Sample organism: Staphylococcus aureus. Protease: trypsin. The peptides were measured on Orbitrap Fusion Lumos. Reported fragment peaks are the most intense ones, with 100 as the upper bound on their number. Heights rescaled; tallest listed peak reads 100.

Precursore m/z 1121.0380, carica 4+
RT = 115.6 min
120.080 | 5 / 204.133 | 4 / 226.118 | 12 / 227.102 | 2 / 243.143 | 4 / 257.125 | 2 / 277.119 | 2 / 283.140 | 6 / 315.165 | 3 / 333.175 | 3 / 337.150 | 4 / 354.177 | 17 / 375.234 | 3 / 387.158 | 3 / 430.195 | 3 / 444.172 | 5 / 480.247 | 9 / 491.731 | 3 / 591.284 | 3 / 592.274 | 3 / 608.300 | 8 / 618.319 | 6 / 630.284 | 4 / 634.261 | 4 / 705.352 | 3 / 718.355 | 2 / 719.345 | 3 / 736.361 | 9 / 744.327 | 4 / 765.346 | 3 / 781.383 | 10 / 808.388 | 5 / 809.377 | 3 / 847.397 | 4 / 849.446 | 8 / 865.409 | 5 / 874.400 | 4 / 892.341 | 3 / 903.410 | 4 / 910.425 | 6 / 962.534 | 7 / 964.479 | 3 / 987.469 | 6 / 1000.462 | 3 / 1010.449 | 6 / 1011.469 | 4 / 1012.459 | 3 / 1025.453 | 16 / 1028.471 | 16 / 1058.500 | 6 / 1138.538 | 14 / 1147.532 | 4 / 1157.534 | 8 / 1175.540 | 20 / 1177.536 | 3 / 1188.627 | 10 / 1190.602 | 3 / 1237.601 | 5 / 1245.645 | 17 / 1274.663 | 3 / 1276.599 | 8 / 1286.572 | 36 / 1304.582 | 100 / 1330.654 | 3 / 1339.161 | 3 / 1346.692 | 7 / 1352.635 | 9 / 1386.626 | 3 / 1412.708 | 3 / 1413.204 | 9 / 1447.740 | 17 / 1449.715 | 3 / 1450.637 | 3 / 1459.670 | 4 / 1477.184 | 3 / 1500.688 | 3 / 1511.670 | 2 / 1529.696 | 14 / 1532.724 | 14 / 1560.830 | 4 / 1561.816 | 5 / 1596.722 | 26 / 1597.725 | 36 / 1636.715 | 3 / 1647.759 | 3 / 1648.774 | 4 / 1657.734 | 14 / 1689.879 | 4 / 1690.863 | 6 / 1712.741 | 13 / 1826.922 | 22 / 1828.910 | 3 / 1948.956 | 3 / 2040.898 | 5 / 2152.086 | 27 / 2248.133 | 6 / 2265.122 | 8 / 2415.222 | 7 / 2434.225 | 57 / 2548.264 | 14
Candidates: {"ELK[+42.0106]EEHGYFEPQQFENPANPEVHELTTGPELLQQFEGK": "weak, 55%", "[+42.0106]-ELKEEHGYFEPQQFENPANPEVHELTTGPELLQQFEGK": "very weak, 35%"}
Same sequence; the site is what is uncertain.
Precursor neutral mass: 4480.123 Da
Identified fragments under the best match: 120.080 = immonium F | 204.133 = y2 | 226.118 = int. PQ | 227.102 = int. EP | 257.125 = int. QQ | 277.119 = int. FE | 283.140 = int. NPA | 315.165 = y3-H2O | 333.175 = y3 | 354.177 = int. PQQ | 480.247 = y4 | 591.284 = y5-NH3 | 592.274 = int. PEVHE | 608.300 = y5 | 630.284 = int. PQQFE | 705.352 = int. PEVHEL | 718.355 = y6-H2O | 719.345 = y6-NH3 | 736.361 = y6 | 744.327 = int. PQQFEN | 765.346 = b12^2 | 808.388 = b6 | 847.397 = b7-H2O | 849.446 = y7 | 865.409 = b7 | 962.534 = y8 | 1010.449 = b8-H2O | 1028.471 = b8 | 1157.534 = b9-H2O | 1175.540 = b9 | 1188.627 = y10 | 1245.645 = y11 | 1274.663 = y23^2 | 1286.572 = b10-H2O | 1304.582 = b10 | 1330.654 = y24-NH3^2 | 1339.161 = y24^2 | 1346.692 = y12 | 1412.708 = y25^2 | 1413.204 = y25^2 M+1 | 1447.740 = y13 | 1511.670 = b12-H2O | 1529.696 = b12 | 1560.830 = y14 | 1657.734 = b13 | 1689.879 = y15 | 1826.922 = y16 | 2152.086 = y19 | 2248.133 = y20-H2O | 2434.225 = y22 | 2548.264 = y23